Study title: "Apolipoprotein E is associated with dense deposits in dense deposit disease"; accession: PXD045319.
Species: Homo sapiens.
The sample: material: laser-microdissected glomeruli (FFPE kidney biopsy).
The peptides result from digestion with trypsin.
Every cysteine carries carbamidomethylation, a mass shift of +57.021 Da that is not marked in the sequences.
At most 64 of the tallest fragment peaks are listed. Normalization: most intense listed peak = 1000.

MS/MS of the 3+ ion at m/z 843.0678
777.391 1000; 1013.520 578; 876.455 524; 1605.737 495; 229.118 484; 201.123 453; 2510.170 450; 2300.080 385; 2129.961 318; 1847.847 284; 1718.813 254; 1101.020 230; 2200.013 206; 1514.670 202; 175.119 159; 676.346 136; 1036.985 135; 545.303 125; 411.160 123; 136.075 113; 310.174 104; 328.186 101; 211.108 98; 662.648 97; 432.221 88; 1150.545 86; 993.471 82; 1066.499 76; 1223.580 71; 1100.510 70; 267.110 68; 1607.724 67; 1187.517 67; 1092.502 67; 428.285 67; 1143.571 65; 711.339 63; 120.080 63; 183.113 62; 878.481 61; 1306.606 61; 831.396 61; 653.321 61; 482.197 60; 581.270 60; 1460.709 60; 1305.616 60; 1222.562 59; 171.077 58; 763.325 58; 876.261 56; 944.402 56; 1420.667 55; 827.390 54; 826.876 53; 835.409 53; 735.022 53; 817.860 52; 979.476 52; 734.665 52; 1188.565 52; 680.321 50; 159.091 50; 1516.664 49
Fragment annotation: 175.119 -> y1 | 432.221 -> y3 | 545.303 -> y4 | 676.346 -> y5 | 777.391 -> y6 | 876.455 -> y7 | 1013.520 -> y8 | 1305.616 -> y10 | 653.321 -> y10²⁺ | 1420.667 -> y11 | 1605.737 -> y13 | 1718.813 -> y14 | 1847.847 -> y15 | 2200.013 -> y19 | 1100.510 -> y19²⁺ | 229.118 -> b2 | 328.186 -> b3 | 979.476 -> b10 | 1222.562 -> b12 | 1514.670 -> b14 | 211.108 -> b2-H2O | 310.174 -> b3-H2O | 817.860 -> b15-NH3²⁺ | 201.123 -> a2 | 267.110 -> internal-HE | 411.160 -> internal-GSHE | 136.075 -> immonium Y
Candidate sequences:
  EVVAGSHELGQDYEHVTMLQER [0.99]
PTMs: none; Chemical formula: C107H167N31O38S; Precursor error: +0.3 ppm; Bond coverage: 15 of 21; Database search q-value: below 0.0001; Protein: Spectrin beta chain, non-erythrocytic 1 (SPTBN1, Q01082); Taxon: Homo sapiens; Order not shown by the fragments: E1-V2, A4-H7, Y13-E14, Q20-E21